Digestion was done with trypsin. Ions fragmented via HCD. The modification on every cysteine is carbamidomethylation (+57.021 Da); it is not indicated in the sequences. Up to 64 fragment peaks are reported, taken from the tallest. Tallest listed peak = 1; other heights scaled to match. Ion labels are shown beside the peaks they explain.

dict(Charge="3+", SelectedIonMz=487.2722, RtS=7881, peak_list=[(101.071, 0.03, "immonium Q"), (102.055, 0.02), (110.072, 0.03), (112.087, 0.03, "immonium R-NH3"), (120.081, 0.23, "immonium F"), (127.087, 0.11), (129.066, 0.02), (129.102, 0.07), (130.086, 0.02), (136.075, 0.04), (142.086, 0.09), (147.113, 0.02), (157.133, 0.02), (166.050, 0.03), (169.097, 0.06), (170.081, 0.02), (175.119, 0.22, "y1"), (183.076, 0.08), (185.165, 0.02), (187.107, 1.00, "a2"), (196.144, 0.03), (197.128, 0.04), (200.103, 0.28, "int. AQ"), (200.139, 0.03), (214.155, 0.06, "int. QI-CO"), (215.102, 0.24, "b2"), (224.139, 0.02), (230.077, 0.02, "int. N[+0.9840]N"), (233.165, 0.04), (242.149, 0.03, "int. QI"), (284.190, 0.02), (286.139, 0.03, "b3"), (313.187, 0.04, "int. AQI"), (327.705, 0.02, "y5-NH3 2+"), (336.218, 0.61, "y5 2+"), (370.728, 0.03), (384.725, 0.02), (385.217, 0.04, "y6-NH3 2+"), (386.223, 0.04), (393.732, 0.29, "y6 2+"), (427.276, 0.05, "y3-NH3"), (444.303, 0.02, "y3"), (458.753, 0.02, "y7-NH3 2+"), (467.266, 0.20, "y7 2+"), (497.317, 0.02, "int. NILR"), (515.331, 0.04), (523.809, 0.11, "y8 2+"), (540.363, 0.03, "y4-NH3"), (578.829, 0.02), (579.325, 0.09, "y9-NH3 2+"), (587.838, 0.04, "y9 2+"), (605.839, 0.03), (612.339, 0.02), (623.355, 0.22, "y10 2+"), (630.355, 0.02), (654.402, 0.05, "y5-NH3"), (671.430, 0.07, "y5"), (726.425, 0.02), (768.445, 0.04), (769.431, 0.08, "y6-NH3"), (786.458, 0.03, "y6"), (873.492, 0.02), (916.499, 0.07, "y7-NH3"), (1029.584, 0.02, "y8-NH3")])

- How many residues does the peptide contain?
  Length: 12 residues.

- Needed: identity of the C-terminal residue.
  Arginine, R.

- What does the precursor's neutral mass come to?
  The neutral mass is 1458.795 Da, from (m/z − 1.00728) × 3.

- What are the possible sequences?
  {"DVAQIFN[+0.9840]NILRR": "99%"}

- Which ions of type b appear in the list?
  b2 and b3.

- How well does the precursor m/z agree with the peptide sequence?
  The error is +0.3 ppm, given a calculated m/z of 487.2720.